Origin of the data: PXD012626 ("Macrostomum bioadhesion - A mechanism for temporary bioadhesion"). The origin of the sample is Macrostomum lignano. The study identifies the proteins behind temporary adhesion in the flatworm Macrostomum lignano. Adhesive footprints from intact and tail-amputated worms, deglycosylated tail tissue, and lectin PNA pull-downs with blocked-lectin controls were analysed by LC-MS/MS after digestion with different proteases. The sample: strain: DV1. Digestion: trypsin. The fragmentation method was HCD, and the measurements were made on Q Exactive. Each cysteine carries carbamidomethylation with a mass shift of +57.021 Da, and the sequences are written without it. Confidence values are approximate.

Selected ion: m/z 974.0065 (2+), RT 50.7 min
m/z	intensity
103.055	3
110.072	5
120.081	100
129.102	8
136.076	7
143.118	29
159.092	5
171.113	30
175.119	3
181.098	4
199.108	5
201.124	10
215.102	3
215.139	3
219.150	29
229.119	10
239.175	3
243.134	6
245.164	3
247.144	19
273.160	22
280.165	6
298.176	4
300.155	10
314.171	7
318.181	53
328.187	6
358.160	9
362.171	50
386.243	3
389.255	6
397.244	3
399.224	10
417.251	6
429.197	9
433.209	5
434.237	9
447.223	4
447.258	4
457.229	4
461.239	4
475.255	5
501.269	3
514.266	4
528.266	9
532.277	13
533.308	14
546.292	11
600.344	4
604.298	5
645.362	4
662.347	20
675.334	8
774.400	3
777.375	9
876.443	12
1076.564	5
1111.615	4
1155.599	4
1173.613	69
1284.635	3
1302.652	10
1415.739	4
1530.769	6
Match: AVFVDLEPTVVDEVRTGT
Match probability: 99%
Modified residues: none
Formula: C86H139N21O30
Theoretical neutral mass: 1945.9997 Da
Explained intensity: 80%
Backbone bonds with an ion: 12 of 17
Precursor neutral mass: 1945.998 Da
Residues the ladder does not order: A1-V2, T9-V10, R15-T18
Fragment annotation: 120.081 (Imm-F), 143.118 (a2), 171.113 (b2), 181.098 (PT-H2O internal), 199.108 (PT internal), 201.124 (TV internal), 215.102 (VD internal), 215.139 (LE-CO internal), 219.150 (VF-CO internal), 229.119 (DL internal), 243.134 (LE internal), 247.144 (VF internal), 280.165 (PTV-H2O internal), 298.176 (PTV internal), 314.171 (VVD internal), 318.181 (b3), 328.187 (VDL internal), 358.160 (DLE internal), 362.171 (FVD internal), 389.255 (a4), 397.244 (PTVV internal), 417.251 (b4), 434.237 (y4), 457.229 (VDLE internal), 461.239 (VFVD internal), 475.255 (FVDL internal), 514.266 (b5-H2O), 532.277 (b5), 533.308 (y5), 645.362 (b6), 662.347 (y6), 774.400 (b7), 777.375 (y7), 876.443 (y8), 1076.564 (y10), 1155.599 (y11-H2O), 1173.613 (y11), 1284.635 (y12-H2O), 1302.652 (y12), 1415.739 (y13), 1530.769 (y14)